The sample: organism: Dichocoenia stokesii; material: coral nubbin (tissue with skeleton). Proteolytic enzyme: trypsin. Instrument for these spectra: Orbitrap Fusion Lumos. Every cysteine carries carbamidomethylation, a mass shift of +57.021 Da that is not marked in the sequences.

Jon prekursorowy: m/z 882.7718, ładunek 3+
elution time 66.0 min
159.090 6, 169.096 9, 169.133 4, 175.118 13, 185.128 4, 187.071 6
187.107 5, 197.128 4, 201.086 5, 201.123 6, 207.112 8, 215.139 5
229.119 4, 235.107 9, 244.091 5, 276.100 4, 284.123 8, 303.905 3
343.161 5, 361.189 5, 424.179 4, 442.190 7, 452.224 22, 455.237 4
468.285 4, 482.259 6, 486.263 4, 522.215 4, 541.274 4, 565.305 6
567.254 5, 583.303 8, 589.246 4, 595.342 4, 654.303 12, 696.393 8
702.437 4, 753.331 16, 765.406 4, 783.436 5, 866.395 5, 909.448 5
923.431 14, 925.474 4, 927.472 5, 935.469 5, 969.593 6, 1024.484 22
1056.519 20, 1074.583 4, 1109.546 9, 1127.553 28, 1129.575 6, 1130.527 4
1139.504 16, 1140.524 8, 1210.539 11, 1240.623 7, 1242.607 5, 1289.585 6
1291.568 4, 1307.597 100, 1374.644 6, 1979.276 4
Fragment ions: no ion series assigned
Ranking: no peptide assigned
Measured neutral mass: 2645.294 Da